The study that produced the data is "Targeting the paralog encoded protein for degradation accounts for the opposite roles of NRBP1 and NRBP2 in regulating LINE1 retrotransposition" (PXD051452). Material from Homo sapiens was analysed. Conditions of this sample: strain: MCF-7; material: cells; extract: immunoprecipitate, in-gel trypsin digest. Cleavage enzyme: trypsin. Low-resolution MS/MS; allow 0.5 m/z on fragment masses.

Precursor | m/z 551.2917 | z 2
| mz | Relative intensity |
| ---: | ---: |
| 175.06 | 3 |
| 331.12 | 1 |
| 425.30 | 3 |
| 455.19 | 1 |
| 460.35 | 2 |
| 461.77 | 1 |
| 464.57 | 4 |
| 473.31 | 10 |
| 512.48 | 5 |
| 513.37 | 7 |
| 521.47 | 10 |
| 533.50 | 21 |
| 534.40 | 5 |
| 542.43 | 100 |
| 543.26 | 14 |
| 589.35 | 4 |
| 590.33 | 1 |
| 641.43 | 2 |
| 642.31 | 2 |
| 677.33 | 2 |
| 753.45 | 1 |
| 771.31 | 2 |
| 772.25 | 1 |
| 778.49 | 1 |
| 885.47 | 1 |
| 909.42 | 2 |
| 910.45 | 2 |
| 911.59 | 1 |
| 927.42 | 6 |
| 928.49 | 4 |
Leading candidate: RLQDEERR, firm, 99%
Formula: C43H76N18O16
Calculated monoisotopic mass: 1100.5687 Da
Mass error: +0.2 ppm
Intensity explained: 60%
Observed mass: 1100.569 Da
Residues the ladder does not order: L2-D4
Fragment ions: 542.43 precursor-H2O²⁺; 473.31 y7²⁺; 513.37 b4; 589.35 y4; 175.06 y1; 771.31 b6; 910.45 b7-NH3; 590.33 y4 iso1; 911.59 b7-NH3 iso1; 772.25 b6 iso1